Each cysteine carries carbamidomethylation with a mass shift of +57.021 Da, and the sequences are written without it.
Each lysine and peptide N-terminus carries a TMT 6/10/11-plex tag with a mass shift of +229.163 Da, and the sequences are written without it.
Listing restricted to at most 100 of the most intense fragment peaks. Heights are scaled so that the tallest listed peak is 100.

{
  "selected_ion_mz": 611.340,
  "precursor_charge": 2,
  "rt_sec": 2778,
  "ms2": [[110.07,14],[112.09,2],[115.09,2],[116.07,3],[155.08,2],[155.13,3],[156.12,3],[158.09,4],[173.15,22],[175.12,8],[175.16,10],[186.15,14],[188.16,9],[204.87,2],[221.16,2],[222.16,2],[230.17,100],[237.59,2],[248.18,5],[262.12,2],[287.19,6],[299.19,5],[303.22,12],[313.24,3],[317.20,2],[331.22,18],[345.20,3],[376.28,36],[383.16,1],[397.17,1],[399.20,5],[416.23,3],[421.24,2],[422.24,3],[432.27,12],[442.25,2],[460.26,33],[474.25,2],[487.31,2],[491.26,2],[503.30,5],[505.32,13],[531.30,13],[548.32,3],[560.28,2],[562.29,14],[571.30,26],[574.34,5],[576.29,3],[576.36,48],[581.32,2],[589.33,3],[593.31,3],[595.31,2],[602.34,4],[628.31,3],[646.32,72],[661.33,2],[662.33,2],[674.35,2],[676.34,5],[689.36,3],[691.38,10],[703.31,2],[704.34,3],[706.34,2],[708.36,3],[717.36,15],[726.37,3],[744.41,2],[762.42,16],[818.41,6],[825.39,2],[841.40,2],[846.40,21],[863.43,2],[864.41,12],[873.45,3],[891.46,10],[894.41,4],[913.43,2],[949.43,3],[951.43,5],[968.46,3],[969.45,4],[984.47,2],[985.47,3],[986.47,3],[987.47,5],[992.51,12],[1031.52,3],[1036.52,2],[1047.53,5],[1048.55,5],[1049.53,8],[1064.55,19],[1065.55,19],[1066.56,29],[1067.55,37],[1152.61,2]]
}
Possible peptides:
1) TEADAEK	confident
Modifications: only the fixed ones; Elemental formula: C46[13C]8H90N10[15N]2O19; Calculated monoisotopic mass: 1220.6654 Da; Explained intensity: 51%; Backbone bonds with an ion: 6 of 6; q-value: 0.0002; From protein: Nucleolin (NCL, P19338); Neutral mass: 1220.665 Da; Order not fixed by the main ion series: none
Peak identities: cleaved tag 230.17, b4 646.32, y3 576.36, y1 376.28, b2 460.26, b6 846.40, b1 331.22, y5 762.42, b5 717.36, y2 505.32, b3 531.30, a1 303.22, a2 432.27, y6 891.46, y4 691.38, a6 818.41, a3 503.30, parent-H2O²⁺ 602.34, y6-H2O 873.45, b4-H2O 628.31, y2-H2O 487.31, b2-H2O 442.25, y5-H2O 744.41, y4-NH3 674.35

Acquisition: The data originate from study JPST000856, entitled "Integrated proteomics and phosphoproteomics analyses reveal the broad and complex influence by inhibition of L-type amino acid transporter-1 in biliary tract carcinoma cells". The sample originates from Homo sapiens. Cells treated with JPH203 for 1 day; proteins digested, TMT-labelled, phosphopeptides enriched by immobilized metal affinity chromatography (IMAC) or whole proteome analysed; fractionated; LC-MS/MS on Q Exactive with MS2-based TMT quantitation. Digest: trypsin. Recorded on Q Exactive.